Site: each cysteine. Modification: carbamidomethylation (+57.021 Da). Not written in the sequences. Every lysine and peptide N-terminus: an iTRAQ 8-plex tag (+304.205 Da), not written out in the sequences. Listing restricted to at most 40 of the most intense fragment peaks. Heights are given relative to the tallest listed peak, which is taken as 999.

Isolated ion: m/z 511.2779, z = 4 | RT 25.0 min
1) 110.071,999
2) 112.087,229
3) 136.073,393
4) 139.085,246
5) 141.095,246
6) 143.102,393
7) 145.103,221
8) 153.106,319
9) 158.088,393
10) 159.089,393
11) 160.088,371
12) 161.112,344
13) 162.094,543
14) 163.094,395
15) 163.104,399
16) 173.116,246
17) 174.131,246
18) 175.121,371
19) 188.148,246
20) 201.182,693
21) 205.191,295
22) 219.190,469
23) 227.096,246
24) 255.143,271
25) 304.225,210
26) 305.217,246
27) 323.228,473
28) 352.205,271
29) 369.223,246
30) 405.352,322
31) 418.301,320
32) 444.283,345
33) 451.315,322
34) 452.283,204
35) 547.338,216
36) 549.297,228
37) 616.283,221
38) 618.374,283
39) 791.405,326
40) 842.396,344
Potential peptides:
1) RPEMLLRPESCPPR (90%)
Modified residues: only the fixed ones
Formula: C80[13C]7H148N27[15N]O24S2
Mass error: -2.1 ppm
Cleavages seen: 5 of 13
Residues the ladder does not order: P2-R7, P8-E9, S10-C11
Matched peaks: y1 at 175.121; y7 at 842.396; y13²⁺ at 791.405; y2-NH3 at 255.143; y3-NH3 at 352.205; tag ion at 305.217; y3 at 369.223; Imm-R-NH3 at 112.087; y5 at 616.283

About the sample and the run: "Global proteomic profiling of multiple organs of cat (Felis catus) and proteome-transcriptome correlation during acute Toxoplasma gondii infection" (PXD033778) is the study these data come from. The sample comes from Felis catus. Sample conditions: time: 7 days post-infection. The protein sample was treated with trypsin for digestion. Spectra were acquired on TripleTOF 5600.